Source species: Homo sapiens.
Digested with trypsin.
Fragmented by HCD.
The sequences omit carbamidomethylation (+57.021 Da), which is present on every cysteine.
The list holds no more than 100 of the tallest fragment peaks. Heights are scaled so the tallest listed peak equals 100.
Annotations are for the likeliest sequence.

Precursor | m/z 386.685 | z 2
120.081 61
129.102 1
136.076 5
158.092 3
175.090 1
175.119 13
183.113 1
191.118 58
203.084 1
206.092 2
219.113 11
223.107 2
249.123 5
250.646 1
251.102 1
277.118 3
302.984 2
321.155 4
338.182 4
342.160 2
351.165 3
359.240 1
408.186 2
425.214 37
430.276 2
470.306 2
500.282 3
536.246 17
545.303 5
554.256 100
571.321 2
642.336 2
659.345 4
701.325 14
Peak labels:
120.081  immonium F
136.076  immonium Y
158.092  y1-NH3
175.119  y1
191.118  a2
219.113  b2
223.107  int. SY-CO
249.123  int. FE-CO
251.102  int. SY
277.118  int. FE
321.155  y2-NH3
338.182  y2
342.160  y5-H2O^2
351.165  y5^2
408.186  y3-NH3
425.214  y3
536.246  y4-H2O
554.256  y4
701.325  y5
Likeliest peptide: AFESYR 99%
Molecular formula: C35H49N9O11
Intensity explained: 92%
Neutral mass: 771.355 Da
Residues whose order the peaks leave open: none